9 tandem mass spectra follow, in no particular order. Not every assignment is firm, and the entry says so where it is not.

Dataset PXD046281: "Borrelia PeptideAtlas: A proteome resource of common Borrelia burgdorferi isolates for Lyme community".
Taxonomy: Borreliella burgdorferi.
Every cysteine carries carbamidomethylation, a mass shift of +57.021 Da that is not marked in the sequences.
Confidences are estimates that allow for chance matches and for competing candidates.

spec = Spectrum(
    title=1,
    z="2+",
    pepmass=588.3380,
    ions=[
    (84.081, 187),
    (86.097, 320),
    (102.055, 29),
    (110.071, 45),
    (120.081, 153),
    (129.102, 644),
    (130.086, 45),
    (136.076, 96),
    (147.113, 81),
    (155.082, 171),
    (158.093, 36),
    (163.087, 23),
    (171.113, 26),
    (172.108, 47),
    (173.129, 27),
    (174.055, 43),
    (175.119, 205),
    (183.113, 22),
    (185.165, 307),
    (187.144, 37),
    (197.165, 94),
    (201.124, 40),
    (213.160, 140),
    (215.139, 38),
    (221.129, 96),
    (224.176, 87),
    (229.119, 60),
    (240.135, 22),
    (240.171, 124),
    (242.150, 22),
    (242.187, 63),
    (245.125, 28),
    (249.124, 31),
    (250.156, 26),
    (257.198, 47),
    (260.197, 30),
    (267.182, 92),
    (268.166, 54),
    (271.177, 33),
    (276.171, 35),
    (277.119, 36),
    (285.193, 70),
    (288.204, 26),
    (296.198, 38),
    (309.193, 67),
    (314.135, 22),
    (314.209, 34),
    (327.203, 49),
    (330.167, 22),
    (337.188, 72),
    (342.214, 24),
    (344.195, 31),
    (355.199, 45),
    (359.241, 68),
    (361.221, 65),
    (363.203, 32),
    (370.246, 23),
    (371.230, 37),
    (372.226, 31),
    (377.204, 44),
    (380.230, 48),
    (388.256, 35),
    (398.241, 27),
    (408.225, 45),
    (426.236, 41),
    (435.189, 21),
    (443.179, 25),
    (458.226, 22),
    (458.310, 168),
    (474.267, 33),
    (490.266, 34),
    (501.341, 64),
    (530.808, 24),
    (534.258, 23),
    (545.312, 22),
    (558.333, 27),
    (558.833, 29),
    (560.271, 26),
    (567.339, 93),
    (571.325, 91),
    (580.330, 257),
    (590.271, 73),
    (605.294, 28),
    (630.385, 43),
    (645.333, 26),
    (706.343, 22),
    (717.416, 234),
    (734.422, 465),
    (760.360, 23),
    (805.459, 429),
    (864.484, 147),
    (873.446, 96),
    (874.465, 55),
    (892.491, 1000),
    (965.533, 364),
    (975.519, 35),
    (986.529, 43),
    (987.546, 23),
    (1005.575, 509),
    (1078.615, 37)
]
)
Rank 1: [Acetyl]-KLSAFEVALR (90%)
Intensity explained: 43%
Ion assignments:
* 175.119 = y1
* 288.204 = y2
* 359.241 = y3
* 458.310 = y4
* 734.422 = y6
* 805.459 = y7
* 892.491 = y8
* 1005.575 = y9
* 171.113 = b1
* 371.230 = b3
* 158.093 = y1-NH3
* 271.177 = y2-NH3
* 342.214 = y3-NH3
* 571.325 = b5-H2O
* 173.129 = LS-CO internal
* 183.113 = LS-H2O internal
* 201.124 = LS internal
* 229.119 = EV internal
* 249.124 = FE-CO internal
* 277.119 = FE internal
* 435.189 = SAFE internal
* 84.081 = imm. K-NH3
* 86.097 = imm. L/I
* 102.055 = imm. E
* 120.081 = imm. F

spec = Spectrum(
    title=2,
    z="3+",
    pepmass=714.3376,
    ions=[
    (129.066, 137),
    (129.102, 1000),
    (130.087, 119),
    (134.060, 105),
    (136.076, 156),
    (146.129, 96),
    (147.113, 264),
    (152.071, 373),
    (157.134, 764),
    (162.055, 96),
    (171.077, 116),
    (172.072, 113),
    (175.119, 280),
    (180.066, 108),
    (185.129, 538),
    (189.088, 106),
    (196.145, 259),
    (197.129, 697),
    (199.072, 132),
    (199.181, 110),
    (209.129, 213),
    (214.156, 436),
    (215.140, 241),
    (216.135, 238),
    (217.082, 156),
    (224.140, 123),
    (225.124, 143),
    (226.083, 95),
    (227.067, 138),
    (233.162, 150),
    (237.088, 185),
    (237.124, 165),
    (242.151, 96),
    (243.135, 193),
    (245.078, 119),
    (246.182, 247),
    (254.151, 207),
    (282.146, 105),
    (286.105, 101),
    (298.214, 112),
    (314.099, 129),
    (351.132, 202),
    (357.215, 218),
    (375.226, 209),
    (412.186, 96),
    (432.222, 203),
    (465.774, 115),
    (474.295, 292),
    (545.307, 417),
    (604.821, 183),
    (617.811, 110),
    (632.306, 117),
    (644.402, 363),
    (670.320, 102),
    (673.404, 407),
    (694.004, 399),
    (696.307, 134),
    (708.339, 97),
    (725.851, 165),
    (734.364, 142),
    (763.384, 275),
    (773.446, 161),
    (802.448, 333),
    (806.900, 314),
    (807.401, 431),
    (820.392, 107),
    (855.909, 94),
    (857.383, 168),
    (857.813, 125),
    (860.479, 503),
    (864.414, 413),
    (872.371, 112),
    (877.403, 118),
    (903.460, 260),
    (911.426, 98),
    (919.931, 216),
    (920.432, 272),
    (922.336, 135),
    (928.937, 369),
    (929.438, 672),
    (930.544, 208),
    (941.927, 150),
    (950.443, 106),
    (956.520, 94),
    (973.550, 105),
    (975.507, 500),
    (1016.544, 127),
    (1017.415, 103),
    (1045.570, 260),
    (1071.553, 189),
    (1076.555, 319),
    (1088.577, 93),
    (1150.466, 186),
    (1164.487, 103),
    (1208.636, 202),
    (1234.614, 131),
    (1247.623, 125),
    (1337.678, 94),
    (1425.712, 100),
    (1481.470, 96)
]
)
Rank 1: [Acetyl]-QIEDSTSEYDKEKLQER via the M+1 peak (90%); [Acetyl]-Q[Deamidated]IEDSTSEYDKEKLQER (10%)
Intensity explained: 28%
Ion assignments for the first candidate:
* 175.119 = y1
* 432.222 = y3
* 545.307 = y4
* 673.404 = y5
* 802.448 = y6
* 930.544 = y7
* 465.774 = y7 2+
* 1045.570 = y8
* 1208.636 = y9
* 604.821 = y9 2+
* 1337.678 = y10
* 763.384 = y12 2+
* 806.900 = y13 2+
* 864.414 = y14 2+
* 928.937 = y15 2+
* 171.077 = b1
* 919.931 = y15-H2O 2+
* 708.339 = precursor-NH3 3+
* 136.076 = imm. Y
* 807.401 = y13 2+ M+1
* 920.432 = y15-H2O 2+ M+1
* 929.438 = y15 2+ M+1

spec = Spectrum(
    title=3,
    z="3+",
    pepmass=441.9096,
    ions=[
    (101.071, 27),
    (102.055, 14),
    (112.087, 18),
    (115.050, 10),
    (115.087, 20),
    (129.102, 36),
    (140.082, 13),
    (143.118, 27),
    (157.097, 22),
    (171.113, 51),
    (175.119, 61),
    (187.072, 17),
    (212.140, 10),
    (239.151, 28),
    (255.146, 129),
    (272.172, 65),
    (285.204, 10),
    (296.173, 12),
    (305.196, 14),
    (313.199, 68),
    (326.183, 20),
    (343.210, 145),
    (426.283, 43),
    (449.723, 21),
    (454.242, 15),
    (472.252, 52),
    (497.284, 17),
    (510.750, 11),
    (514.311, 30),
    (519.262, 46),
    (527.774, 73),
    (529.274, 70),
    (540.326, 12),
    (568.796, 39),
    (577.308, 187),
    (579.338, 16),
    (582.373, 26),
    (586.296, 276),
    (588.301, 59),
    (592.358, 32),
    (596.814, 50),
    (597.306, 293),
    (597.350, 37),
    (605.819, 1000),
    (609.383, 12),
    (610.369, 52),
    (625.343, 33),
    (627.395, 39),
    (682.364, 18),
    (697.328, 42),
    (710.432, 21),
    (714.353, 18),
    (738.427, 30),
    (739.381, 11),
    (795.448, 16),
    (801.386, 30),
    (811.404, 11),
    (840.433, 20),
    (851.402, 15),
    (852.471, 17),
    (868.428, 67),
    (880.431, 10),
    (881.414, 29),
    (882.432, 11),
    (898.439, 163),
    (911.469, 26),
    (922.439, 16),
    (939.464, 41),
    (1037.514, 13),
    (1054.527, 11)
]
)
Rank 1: no peptide assigned

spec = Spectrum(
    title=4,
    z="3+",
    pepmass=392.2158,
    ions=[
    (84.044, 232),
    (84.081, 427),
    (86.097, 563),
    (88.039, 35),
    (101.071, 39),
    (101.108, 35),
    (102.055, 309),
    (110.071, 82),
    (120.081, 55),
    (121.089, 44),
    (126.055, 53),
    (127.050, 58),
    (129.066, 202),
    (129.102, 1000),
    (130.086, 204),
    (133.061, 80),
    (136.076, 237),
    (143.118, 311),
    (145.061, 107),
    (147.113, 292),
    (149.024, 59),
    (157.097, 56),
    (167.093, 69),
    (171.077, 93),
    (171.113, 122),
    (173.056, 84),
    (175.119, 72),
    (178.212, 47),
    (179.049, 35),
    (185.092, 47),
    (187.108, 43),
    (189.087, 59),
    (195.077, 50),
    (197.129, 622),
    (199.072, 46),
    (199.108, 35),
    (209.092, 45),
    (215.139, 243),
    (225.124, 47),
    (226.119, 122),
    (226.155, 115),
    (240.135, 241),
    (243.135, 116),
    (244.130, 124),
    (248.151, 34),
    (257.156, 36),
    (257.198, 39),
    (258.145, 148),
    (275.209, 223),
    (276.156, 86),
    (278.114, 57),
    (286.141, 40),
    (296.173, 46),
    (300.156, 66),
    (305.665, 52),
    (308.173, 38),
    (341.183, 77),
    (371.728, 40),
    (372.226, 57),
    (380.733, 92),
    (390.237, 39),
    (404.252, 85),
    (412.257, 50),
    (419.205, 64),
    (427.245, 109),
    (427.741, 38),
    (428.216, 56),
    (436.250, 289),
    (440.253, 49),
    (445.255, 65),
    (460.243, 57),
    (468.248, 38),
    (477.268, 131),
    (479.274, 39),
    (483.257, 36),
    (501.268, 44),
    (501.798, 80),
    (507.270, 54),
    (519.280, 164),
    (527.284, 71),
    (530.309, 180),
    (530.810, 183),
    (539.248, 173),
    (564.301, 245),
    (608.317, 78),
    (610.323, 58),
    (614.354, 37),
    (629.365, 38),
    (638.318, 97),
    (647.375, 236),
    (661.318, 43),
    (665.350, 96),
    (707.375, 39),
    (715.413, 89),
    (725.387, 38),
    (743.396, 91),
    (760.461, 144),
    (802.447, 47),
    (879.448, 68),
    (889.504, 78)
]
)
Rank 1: N[Deamidated]GLEIKDKEK (99%)
Intensity explained: 46%
Ion assignments:
* 147.113 = y1
* 276.156 = y2
* 404.252 = y3
* 519.280 = y4
* 647.375 = y5
* 760.461 = y6
* 380.733 = y6 2+
* 889.504 = y7
* 445.255 = y7 2+
* 501.798 = y8 2+
* 530.309 = y9 2+
* 173.056 = b2
* 286.141 = b3
* 129.102 = y1-H2O
* 130.086 = y1-NH3
* 501.268 = y4-H2O
* 629.365 = y5-H2O
* 371.728 = y6-H2O 2+
* 436.250 = y7-H2O 2+
* 88.039 = a1
* 145.061 = a2
* 258.145 = a3
* 300.156 = GLE internal
* 372.226 = KDK internal
* 84.044 = imm. E-H2O
* 84.081 = imm. K-NH3
* 86.097 = imm. L/I
* 101.108 = imm. K
* 102.055 = imm. E
* 530.810 = y9 2+ M+1

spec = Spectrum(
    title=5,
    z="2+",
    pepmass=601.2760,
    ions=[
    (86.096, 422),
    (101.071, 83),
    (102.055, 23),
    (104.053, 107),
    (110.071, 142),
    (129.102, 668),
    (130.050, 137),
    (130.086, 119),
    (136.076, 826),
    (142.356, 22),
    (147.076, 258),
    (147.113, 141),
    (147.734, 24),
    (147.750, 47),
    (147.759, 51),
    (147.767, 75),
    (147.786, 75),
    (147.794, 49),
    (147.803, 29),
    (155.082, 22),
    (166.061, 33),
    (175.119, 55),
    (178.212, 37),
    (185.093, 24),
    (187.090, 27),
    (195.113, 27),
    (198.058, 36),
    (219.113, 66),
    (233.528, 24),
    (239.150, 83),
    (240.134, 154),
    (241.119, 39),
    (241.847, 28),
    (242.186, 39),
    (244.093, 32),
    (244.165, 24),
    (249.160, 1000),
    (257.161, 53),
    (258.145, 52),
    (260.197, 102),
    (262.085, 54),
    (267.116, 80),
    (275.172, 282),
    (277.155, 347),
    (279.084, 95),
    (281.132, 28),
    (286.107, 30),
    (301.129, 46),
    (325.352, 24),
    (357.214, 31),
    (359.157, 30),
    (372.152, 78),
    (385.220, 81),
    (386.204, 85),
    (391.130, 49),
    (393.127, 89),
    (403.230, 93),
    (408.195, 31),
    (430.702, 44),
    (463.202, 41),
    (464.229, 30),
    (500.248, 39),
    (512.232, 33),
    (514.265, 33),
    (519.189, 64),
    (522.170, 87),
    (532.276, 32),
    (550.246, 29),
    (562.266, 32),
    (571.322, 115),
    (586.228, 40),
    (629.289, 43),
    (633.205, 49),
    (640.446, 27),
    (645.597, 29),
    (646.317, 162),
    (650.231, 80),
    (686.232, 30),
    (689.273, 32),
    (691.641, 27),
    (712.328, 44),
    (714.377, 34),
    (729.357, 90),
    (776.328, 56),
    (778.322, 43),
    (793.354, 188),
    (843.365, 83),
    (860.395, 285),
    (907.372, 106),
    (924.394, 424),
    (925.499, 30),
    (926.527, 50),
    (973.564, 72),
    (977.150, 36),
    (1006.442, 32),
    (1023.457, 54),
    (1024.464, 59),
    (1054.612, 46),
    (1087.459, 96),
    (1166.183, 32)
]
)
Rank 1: LYMM[Oxidation]NEQKQ via the M+1 peak (99%)
Intensity explained: 62%
Ion assignments:
* 147.076 = y1
* 275.172 = y2
* 403.230 = y3
* 532.276 = y4
* 646.317 = y5
* 793.354 = y6
* 924.394 = y7
* 1087.459 = y8
* 277.155 = b2
* 408.195 = b3
* 130.050 = y1-NH3
* 257.161 = y2-H2O
* 258.145 = y2-NH3
* 385.220 = y3-H2O
* 386.204 = y3-NH3
* 514.265 = y4-H2O
* 629.289 = y5-NH3
* 729.357 = y6-CH4SO
* 776.328 = y6-NH3
* 860.395 = y7-CH4SO
* 907.372 = y7-NH3
* 1023.457 = y8-CH4SO
* 249.160 = a2
* 244.093 = NE internal
* 262.085 = M[Oxidation]N internal
* 279.084 = MM[Oxidation] internal
* 372.152 = NEQ internal
* 391.130 = M[Oxidation]NE internal
* 393.127 = MM[Oxidation]N internal
* 500.248 = NEQK internal
* 519.189 = M[Oxidation]NEQ internal
* 522.170 = MM[Oxidation]NE internal
* 86.096 = imm. L/I
* 101.071 = imm. Q
* 102.055 = imm. E
* 104.053 = imm. M
* 136.076 = imm. Y
* 1024.464 = y8-CH4SO M+1

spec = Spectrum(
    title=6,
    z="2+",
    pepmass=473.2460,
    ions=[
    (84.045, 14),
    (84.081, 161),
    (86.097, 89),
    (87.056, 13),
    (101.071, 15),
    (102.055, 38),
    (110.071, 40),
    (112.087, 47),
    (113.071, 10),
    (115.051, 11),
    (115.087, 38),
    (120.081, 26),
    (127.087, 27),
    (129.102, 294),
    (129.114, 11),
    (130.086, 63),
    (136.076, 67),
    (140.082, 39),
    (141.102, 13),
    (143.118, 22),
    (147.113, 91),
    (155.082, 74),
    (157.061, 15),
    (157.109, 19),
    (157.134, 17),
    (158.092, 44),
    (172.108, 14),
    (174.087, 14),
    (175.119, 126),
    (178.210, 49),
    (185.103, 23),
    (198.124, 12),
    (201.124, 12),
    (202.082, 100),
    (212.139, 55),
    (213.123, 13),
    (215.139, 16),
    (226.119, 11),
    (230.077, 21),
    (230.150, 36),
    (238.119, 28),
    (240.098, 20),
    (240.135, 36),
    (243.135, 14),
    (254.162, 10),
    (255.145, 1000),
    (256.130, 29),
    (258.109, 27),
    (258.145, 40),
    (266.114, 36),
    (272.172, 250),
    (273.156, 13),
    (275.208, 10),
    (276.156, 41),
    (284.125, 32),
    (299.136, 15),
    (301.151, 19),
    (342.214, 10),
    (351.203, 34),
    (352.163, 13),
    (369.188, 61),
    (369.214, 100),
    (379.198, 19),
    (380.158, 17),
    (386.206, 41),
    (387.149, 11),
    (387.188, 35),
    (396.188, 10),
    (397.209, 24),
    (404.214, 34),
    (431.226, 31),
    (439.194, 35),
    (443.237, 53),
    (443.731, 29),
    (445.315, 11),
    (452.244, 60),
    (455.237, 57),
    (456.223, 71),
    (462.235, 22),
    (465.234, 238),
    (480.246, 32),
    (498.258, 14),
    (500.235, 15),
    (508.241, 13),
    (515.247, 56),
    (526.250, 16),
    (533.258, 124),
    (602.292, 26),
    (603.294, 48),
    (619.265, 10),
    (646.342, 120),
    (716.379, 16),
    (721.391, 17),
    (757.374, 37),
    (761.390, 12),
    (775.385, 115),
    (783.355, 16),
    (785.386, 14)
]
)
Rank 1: [Acetyl]-KELEQEK (98%)
Intensity explained: 28%
Ion assignments:
* 147.113 = y1
* 276.156 = y2
* 404.214 = y3
* 533.258 = y4
* 646.342 = y5
* 775.385 = y6
* 129.102 = y1-H2O
* 130.086 = y1-NH3
* 258.145 = y2-H2O
* 386.206 = y3-H2O
* 387.188 = y3-NH3
* 515.247 = y4-H2O
* 757.374 = y6-H2O
* 143.118 = a1
* 84.045 = imm. E-H2O
* 84.081 = imm. K-NH3
* 86.097 = imm. L/I
* 101.071 = imm. Q
* 102.055 = imm. E

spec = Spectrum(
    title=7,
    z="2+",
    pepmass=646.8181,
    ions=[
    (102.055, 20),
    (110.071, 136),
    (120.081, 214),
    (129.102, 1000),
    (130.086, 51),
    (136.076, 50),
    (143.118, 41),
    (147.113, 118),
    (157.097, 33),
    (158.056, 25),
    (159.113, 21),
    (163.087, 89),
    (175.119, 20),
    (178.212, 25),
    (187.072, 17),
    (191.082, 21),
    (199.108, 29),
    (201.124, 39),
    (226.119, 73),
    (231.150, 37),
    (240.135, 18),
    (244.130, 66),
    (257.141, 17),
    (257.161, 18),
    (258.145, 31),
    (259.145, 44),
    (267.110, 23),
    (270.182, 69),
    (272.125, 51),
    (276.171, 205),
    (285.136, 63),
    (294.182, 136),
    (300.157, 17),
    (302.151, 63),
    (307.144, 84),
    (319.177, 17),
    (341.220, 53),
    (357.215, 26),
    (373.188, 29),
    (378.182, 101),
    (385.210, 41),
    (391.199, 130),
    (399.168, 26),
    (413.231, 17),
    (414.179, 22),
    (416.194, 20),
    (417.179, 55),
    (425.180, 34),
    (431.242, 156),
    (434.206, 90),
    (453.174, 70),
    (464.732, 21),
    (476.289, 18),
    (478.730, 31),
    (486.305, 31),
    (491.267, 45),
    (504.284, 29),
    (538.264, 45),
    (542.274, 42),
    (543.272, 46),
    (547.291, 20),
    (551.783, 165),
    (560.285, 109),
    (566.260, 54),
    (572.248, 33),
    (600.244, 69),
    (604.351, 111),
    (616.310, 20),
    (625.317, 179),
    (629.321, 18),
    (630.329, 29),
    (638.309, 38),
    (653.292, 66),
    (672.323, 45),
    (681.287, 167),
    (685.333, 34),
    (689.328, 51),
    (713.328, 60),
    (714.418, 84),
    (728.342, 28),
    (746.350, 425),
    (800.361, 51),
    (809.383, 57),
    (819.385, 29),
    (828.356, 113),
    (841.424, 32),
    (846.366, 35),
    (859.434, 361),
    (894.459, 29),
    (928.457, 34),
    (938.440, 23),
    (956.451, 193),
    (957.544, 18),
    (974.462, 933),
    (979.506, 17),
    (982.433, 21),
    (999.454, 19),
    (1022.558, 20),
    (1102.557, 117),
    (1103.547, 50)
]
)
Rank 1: [Acetyl]-FKDLGEEHFK via the M+1 peak (90%)
Intensity explained: 61%
Ion assignments:
* 147.113 = y1
* 294.182 = y2
* 431.242 = y3
* 560.285 = y4
* 689.328 = y5
* 746.350 = y6
* 859.434 = y7
* 974.462 = y8
* 1102.557 = y9
* 551.783 = y9 2+
* 129.102 = y1-H2O
* 130.086 = y1-NH3
* 276.171 = y2-H2O
* 413.231 = y3-H2O
* 542.274 = y4-H2O
* 728.342 = y6-H2O
* 841.424 = y7-H2O
* 956.451 = y8-H2O
* 478.730 = y8-H2O 2+
* 187.072 = GE internal
* 244.130 = KD internal
* 257.141 = HF-CO internal
* 267.110 = EH internal
* 285.136 = HF internal
* 300.157 = LGE internal
* 357.215 = KDL internal
* 414.179 = EHF internal
* 453.174 = GEEH internal
* 102.055 = imm. E
* 110.071 = imm. H
* 120.081 = imm. F
* 543.272 = y4-H2O M+1
* 1103.547 = y9 M+1

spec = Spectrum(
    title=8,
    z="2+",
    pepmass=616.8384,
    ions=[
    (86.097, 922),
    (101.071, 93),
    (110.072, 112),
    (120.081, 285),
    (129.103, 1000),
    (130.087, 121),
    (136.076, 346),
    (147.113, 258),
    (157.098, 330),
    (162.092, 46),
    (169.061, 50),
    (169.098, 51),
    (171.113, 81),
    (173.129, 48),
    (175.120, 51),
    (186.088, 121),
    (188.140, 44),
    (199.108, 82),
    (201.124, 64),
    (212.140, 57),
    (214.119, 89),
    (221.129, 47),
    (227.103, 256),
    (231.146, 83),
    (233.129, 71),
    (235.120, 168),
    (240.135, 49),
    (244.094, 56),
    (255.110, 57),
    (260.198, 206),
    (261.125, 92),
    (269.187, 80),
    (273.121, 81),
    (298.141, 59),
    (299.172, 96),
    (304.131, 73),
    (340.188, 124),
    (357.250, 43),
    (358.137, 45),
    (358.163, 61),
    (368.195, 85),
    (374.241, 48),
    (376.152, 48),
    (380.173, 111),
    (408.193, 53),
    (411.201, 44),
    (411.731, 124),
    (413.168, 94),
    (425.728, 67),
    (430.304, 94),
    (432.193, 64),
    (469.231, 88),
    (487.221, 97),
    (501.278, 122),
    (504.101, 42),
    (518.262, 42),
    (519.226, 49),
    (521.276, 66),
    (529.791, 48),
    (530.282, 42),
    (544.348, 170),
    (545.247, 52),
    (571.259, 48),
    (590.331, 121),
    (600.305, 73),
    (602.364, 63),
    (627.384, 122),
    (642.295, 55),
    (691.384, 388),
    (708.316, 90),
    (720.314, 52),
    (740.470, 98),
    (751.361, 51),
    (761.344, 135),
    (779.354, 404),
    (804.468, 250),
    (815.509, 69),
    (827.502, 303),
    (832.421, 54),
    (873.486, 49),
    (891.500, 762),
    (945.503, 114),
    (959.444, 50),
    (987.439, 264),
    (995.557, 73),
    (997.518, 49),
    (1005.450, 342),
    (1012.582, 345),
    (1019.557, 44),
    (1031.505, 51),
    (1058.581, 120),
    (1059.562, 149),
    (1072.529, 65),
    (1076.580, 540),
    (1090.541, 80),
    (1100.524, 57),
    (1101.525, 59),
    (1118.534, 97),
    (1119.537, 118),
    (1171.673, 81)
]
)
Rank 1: [Acetyl]-IGQSIM[Oxidation]NGIIK via the M+1 peak (90%)
Intensity explained: 47%
Ion assignments:
* 147.113 = y1
* 260.198 = y2
* 430.304 = y4
* 544.348 = y5
* 691.384 = y6
* 804.468 = y7
* 891.500 = y8
* 1019.557 = y9
* 1076.580 = y10
* 129.103 = y1-H2O
* 130.087 = y1-NH3
* 627.384 = y6-CH4SO
* 740.470 = y7-CH4SO
* 827.502 = y8-CH4SO
* 873.486 = y8-H2O
* 501.278 = y9-H2O 2+
* 1012.582 = y10-CH4SO
* 1059.562 = y10-NH3
* 529.791 = y10-H2O 2+
* 530.282 = y10-NH3 2+
* 255.110 = GQS-H2O internal
* 273.121 = GQS internal
* 432.193 = IM[Oxidation]NG internal
* 86.097 = imm. L/I
* 101.071 = imm. Q

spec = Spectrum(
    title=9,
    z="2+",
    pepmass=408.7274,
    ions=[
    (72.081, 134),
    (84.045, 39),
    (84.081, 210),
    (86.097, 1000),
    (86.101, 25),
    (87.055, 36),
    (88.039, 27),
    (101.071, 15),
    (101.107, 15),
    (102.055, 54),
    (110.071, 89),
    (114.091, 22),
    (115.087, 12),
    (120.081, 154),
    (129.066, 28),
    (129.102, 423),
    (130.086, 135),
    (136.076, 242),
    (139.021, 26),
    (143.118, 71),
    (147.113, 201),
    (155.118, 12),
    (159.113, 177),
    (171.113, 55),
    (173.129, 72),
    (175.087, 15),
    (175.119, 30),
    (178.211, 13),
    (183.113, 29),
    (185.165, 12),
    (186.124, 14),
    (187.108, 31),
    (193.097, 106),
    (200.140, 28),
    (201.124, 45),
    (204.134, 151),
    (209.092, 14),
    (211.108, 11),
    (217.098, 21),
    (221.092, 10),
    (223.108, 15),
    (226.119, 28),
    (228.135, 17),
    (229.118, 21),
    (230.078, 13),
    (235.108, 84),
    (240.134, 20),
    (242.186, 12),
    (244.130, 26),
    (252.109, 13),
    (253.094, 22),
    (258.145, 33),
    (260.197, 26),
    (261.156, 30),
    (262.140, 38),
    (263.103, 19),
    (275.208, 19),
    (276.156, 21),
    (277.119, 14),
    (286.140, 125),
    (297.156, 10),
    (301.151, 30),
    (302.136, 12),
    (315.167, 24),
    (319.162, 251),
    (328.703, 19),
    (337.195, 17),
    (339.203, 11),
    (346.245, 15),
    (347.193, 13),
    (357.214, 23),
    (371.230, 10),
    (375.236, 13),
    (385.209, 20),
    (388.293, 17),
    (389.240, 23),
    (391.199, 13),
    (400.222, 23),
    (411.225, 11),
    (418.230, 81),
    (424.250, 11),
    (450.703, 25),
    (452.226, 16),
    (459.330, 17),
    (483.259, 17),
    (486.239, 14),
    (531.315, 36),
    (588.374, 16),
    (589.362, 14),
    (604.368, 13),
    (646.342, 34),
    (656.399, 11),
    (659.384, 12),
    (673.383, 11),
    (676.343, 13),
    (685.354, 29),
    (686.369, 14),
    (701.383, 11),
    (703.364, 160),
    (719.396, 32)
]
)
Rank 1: IGDLVN[Deamidated]GK (99%)
Intensity explained: 61%
Ion assignments:
* 147.113 = y1
* 204.134 = y2
* 319.162 = y3
* 418.230 = y4
* 531.315 = y5
* 646.342 = y6
* 703.364 = y7
* 171.113 = b2
* 286.140 = b3
* 129.102 = y1-H2O
* 130.086 = y1-NH3
* 186.124 = y2-H2O
* 187.108 = y2-NH3
* 301.151 = y3-H2O
* 302.136 = y3-NH3
* 400.222 = y4-H2O
* 685.354 = y7-H2O
* 143.118 = a2
* 258.145 = a3
* 201.124 = DL-CO internal
* 229.118 = DL internal
* 385.209 = GDLV internal
* 72.081 = imm. V
* 84.081 = imm. K-NH3
* 86.097 = imm. L/I
* 88.039 = imm. D
* 101.107 = imm. K